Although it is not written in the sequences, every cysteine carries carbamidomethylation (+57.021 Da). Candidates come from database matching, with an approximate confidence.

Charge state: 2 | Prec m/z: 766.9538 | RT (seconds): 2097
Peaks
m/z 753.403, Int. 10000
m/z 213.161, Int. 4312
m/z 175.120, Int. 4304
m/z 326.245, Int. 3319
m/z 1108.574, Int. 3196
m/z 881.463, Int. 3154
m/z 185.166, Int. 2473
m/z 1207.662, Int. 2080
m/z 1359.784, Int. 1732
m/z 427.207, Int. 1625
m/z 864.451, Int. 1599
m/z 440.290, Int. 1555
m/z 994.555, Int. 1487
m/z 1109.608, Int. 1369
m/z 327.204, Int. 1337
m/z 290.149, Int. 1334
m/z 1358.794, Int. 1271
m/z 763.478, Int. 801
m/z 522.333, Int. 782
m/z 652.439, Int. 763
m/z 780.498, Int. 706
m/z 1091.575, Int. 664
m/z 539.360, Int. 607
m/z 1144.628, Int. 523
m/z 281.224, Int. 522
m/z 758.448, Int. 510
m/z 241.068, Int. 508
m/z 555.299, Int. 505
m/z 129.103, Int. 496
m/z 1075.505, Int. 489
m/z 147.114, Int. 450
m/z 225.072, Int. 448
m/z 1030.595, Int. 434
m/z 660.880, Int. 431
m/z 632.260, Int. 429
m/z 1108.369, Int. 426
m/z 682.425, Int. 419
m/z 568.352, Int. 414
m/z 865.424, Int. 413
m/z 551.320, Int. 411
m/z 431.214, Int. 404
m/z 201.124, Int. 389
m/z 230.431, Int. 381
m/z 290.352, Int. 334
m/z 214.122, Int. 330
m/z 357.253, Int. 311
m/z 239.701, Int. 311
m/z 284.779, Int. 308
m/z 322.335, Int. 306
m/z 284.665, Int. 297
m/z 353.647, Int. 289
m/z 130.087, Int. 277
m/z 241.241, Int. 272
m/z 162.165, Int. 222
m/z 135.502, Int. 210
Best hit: LVIVNLQPTKHDR (confidence 0.99)
PTMs: none
Molecular formula: C68H117N21O19
Calculated mass: 1531.8835 Da
Precursor mass error: +6.2 ppm
Bond coverage: 10 of 12
Protein match: NAD-dependent protein deacylase sirtuin-6 (SIRT6, Q8N6T7)
Position in protein: 236-248
Organism: Homo sapiens
Order not shown by the fragments: L1-V2, P8-T9
Peak annotations: y1 at 175.120; a2 at 185.166; b2 at 213.161; y2 at 290.149; b3 at 326.245; internal IVN at 327.204; y3 at 427.207; internal IVNL at 440.290; b5-NH3 at 522.333; b5 at 539.360; y4 at 555.299; b6 at 652.439; y11²⁺ at 660.880; y6 at 753.403; p-NH3²⁺ at 758.448; b7-NH3 at 763.478; b7 at 780.498; y7-NH3 at 864.451; y7 at 881.463; y8 at 994.555; y9-NH3 at 1091.575; y9 at 1108.574; y10 at 1207.662; b12 at 1358.794

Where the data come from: Species: Homo sapiens. Cleavage enzyme: trypsin. Fragmented using HCD.